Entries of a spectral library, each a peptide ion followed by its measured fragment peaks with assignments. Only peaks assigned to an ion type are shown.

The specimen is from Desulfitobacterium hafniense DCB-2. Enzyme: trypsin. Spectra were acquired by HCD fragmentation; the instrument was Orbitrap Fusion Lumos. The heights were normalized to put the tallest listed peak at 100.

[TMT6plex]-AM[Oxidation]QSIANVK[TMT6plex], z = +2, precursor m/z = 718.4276
230.172 -> 100 (whole tag),
273.215 -> 33 (a1),
301.210 -> 38 (b1),
376.279 -> 44 (y1),
384.248 -> 19 (b2-64),
448.247 -> 3 (b2),
475.349 -> 19 (y2),
512.308 -> 19 (b3-64),
572.367 -> 4 (y3-17),
589.393 -> 22 (y3),
599.341 -> 32 (b4-64),
643.402 -> 4 (y4-17),
660.430 -> 29 (y4),
663.340 -> 4 (b4),
686.428 -> 55 (precursor-64^2),
712.426 -> 20 (b5-64),
773.516 -> 13 (y5),
783.464 -> 20 (b6-64),
860.548 -> 15 (y6),
897.507 -> 30 (b7-64),
961.505 -> 5 (b7),
971.581 -> 5 (y7-17),
988.607 -> 7 (y7),
996.576 -> 10 (b8-64),
1071.645 -> 12 (y8-64)
Match probability: 99%

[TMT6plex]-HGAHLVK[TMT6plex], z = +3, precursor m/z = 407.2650
110.072 -> 100 (imm H),
184.120 -> 5 (b1^2),
223.157 -> 5 (internal-HL-28),
230.172 -> 58 (whole tag),
251.153 -> 3 (internal-HL),
316.680 -> 13 (b4^2),
339.238 -> 5 (a1),
367.233 -> 14 (b1),
376.279 -> 71 (y1),
424.255 -> 41 (b2),
467.298 -> 31 (a3),
475.349 -> 50 (y2),
495.292 -> 77 (b3),
588.433 -> 22 (y3),
604.357 -> 12 (a4),
632.353 -> 11 (b4)
Match probability: 98%

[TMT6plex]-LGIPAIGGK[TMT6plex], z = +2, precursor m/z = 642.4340
141.104 -> 4 (internal-PA-28),
169.099 -> 7 (internal-PA),
230.172 -> 32 (whole tag),
282.184 -> 2 (internal-IPA),
315.263 -> 8 (a1),
339.206 -> 2 (internal-GIPA),
343.260 -> 12 (b1),
372.288 -> 3 (a2),
376.281 -> 7 (y1),
386.256 -> 1 (y6^2),
400.283 -> 66 (b2),
433.304 -> 8 (y2),
485.373 -> 40 (a3),
490.327 -> 30 (y3),
513.368 -> 46 (b3),
603.411 -> 17 (y4),
610.421 -> 2 (b4),
653.464 -> 4 (a5),
674.449 -> 10 (y5),
681.459 -> 11 (b5),
766.549 -> 3 (a6),
771.503 -> 100 (y6),
794.545 -> 6 (b6),
851.567 -> 2 (b7),
884.588 -> 3 (y7),
908.590 -> 1 (b8),
941.610 -> 13 (y8)
Match probability: 99%

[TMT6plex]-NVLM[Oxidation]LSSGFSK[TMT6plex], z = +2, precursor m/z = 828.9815
120.082 -> 11 (imm F),
230.172 -> 98 (whole tag),
316.222 -> 19 (a1),
344.217 -> 72 (b1),
376.279 -> 15 (y1),
415.292 -> 56 (a2),
443.287 -> 64 (b2),
463.314 -> 13 (y2),
528.378 -> 20 (a3),
556.372 -> 47 (b3),
639.412 -> 32 (b4-64),
667.403 -> 36 (y4),
754.438 -> 24 (y5),
796.983 -> 100 (precursor-64^2),
841.471 -> 32 (y6),
954.556 -> 37 (y7),
1037.595 -> 41 (y8-64),
1150.685 -> 32 (y9-64),
1217.681 -> 17 (b10-64)
Match probability: 99%

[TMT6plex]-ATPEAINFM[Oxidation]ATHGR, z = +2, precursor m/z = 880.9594
110.072 -> 22 (imm H),
175.121 -> 11 (y1),
230.172 -> 81 (whole tag),
232.142 -> 12 (y2),
273.215 -> 38 (a1),
301.210 -> 58 (b1),
352.176 -> 22 (y3-17),
369.203 -> 19 (y3),
374.263 -> 28 (a2),
402.259 -> 49 (b2),
628.356 -> 20 (b4),
699.394 -> 45 (b5),
771.396 -> 15 (y7-64),
812.479 -> 27 (b6),
848.959 -> 100 (precursor-64^2),
885.442 -> 24 (y8-64),
926.523 -> 21 (b7),
1156.623 -> 13 (b9-64),
1295.660 -> 64 (y12-64),
1396.705 -> 20 (y13-64)
Match probability: 99%